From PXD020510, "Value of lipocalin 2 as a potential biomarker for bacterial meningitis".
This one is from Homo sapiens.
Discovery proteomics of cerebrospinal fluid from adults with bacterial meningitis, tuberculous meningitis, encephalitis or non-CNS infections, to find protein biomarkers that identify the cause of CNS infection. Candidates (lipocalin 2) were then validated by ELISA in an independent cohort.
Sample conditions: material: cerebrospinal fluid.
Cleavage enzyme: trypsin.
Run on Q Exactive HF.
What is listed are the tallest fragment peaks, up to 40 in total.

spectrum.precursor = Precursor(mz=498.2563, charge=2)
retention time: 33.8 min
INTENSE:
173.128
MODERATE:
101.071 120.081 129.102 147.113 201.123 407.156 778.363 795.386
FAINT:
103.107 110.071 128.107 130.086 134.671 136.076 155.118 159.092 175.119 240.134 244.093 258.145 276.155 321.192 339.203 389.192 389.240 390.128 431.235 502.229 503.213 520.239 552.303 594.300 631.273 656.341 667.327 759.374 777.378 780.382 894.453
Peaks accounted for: 147.113: y1 | 276.155: y2 | 389.240: y3 | 552.303: y4 | 667.327: y5 | 795.386: y6 | 894.453: y7 | 201.123: b2 | 129.102: y1-H2O | 130.086: y1-NH3 | 258.145: y2-H2O | 777.378: y6-H2O | 778.363: y6-NH3 | 389.192: y6-H2O++ | 173.128: a2 | 244.093: int. QD | 407.156: int. QDY | 520.239: int. QDYL | 101.071: imm(Q) | 136.076: imm(Y)
Top candidate: TVQDYLEK (confident)
Modifications: none; Calculated monoisotopic mass: 994.4971 Da; Precursor mass error: +0.9 ppm; Explained intensity: 81%; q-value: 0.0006; Observed mass: 994.498 Da; Residues whose order the peaks leave open: none